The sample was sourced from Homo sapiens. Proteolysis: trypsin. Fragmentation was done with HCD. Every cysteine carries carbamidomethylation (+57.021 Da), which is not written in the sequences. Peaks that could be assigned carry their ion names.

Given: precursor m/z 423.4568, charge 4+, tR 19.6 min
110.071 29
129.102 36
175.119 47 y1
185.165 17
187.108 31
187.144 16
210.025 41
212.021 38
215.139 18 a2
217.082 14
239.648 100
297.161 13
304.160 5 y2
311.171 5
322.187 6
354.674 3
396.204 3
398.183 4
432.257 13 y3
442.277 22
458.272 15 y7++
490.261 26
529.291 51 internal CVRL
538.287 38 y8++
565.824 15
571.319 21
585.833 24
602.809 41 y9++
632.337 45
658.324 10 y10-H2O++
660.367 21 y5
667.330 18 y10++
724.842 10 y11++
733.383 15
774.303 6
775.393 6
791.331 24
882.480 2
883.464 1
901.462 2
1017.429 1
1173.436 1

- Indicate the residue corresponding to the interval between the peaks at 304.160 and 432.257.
  Between the peaks lies a gap of 128.097, matching lysine (K), for which the residue mass is 128.095.

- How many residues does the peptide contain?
  13 residues.

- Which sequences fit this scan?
  IEDEECVRLDKER, 99%